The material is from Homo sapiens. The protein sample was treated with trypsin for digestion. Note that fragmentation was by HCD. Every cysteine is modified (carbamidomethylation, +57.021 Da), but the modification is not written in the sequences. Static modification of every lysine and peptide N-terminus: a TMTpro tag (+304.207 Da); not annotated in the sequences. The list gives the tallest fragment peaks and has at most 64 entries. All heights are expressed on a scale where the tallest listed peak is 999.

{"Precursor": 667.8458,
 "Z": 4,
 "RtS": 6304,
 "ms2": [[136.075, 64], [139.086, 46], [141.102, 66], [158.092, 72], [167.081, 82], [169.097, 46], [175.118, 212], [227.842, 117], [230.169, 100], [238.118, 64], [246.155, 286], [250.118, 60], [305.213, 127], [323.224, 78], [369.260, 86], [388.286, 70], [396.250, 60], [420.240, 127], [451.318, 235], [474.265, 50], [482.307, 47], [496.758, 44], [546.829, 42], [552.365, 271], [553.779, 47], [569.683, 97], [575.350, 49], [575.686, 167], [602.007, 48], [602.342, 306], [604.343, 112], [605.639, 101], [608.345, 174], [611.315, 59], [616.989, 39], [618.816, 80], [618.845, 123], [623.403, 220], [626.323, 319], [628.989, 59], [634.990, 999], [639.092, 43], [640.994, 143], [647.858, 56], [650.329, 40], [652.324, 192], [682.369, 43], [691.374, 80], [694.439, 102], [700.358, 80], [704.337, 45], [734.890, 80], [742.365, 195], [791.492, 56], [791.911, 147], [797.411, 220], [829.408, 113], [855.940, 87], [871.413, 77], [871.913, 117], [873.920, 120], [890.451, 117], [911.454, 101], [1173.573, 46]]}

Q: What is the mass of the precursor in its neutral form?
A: 2667.354 Da, calculated as (m/z − 1.00728) × 4.

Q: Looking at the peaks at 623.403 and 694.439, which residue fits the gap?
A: The residue matching the gap of 71.036 is alanine (A), residue mass 71.037.

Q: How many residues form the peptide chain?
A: Its length is 16 residues.

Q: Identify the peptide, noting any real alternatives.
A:
1. KPEEDSSSNQS[+79.9663]PAATK (confidence 0.99)

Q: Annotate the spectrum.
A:
tag ion	305.213
b1++	369.260
y5++	396.250
y1	451.318
b3++	482.307
b4++	546.829
y2	552.365
b5++	604.343
y3	623.403
b6++	647.858
b7-H2O++	682.369
b7++	691.374
y4	694.439
b8++	734.890
y5	791.492
b9++	791.911
b10++	855.940
b11-H3PO4++	890.451

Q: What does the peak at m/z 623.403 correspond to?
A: m/z 623.403, ion y3, the last 3 residues (ATK), charge 1+.

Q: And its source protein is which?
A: Reticulon-1 (RTN1, Q16799), residues 553 to 568.